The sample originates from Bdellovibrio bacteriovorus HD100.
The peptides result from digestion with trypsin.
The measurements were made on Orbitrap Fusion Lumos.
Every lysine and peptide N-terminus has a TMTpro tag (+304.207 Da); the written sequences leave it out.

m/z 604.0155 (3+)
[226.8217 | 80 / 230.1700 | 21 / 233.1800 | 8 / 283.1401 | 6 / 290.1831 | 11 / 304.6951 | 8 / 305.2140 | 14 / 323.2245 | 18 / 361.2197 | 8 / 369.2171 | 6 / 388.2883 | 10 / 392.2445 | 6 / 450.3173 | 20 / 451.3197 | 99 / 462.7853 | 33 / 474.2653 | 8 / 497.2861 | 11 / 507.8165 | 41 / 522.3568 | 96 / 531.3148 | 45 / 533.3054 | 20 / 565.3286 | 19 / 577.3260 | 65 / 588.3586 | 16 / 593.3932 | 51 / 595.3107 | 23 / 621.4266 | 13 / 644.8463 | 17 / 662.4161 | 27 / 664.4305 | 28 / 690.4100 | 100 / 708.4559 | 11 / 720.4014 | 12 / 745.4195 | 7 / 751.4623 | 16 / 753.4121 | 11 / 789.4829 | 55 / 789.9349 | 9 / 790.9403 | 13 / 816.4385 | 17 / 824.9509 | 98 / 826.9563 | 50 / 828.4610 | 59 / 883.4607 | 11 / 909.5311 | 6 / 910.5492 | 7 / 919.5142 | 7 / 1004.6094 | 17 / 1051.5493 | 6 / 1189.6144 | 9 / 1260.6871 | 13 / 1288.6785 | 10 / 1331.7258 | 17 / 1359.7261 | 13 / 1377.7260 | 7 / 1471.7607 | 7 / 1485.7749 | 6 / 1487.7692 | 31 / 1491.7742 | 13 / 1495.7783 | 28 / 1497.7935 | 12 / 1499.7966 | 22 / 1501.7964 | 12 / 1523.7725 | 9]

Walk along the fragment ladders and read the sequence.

For precursor m/z 604.0155 and charge 3+: neutral mass 1809.025 Da.

For the y series, read from the C-terminus and start from water plus a proton (19.018):
y1 451.3197: +432.3019 = K(+304.21)
y2 522.3568: +71.0371 = A
y3 621.4266: +99.0698 = V
y4 708.4559: +87.0293 = S
y6 910.5492: +202.0933 = possibly A + M, or C + V, or T + T (order not shown)
End of the y ladder to MH+: 899.48 = an unassigned stretch

From a start of one proton (1.007), the b ions read from the N-terminal end:
b ion 1189.6144: +1188.6071 = an unassigned stretch
b ion 1288.6785: +99.0641 = V
b ion 1359.7261: +71.0476 = A
From the last b ion to the whole peptide (MH+, less water): 432.30 = K(+304.21)

Putting the steps together: (899.48 Da)(202.0933 Da)SVAK. This is not a full sequence.

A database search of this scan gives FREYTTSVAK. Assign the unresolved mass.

Gap 899.48 -> (+304.21)-FREY (899.483)
Gap 202.0933 -> TT (202.095)
Whole peptide: calculated 1809.028 Da, measured 1809.025.

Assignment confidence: 99%
Fragment matches: y1 = 451.3197 | y2 = 522.3568 | b7++ = 595.3107 | a9 = 1331.7258 | b8++ = 644.8463 | whole tag = 305.2140 | b9 = 1359.7261 | a8 = 1260.6871 | y3 = 621.4266 | b3-NH3 = 720.4014 | y4 = 708.4559 | b4-NH3 = 883.4607 | b8 = 1288.6785 | b7 = 1189.6144 | b2++ = 304.6951 | y6 = 910.5492 | b3++ = 369.2171